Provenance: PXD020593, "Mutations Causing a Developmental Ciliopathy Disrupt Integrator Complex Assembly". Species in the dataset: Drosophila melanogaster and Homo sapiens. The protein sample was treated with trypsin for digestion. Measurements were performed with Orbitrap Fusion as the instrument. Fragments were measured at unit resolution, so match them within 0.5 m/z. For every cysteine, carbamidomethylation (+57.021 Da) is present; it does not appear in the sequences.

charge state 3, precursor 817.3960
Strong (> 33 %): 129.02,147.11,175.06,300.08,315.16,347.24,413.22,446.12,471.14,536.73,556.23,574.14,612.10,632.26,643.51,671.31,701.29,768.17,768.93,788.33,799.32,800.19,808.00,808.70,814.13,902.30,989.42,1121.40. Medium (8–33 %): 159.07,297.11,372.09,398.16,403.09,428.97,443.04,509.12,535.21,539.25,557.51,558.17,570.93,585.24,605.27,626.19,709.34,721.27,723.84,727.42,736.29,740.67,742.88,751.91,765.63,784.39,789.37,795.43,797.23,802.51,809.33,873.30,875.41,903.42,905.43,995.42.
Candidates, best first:
  KMNSLPSDLTASDTSNSPTSTPAK | probable, 90%
Monoisotopic mass: 2449.1642 Da
Precursor error: +0.8 ppm
Matched intensity: 33%
Backbone bonds with an ion: 10 of 23
Source protein: General transcription factor IIF subunit 1 (TfIIFalpha, Q05913)
Observed mass: 2449.166 Da
Peak labels:
147.11  y1
315.16  y3
701.29  y7
788.33  y8
902.30  y9
989.42  y10
995.42  y20^2
574.14  b5
671.31  b6
873.30  b8
875.41  b17^2
129.02  y1-H2O
297.11  y3-H2O
398.16  y4-H2O
723.84  y15-H2O^2
443.04  b4-H2O
556.23  b5-H2O
903.42  y9 iso1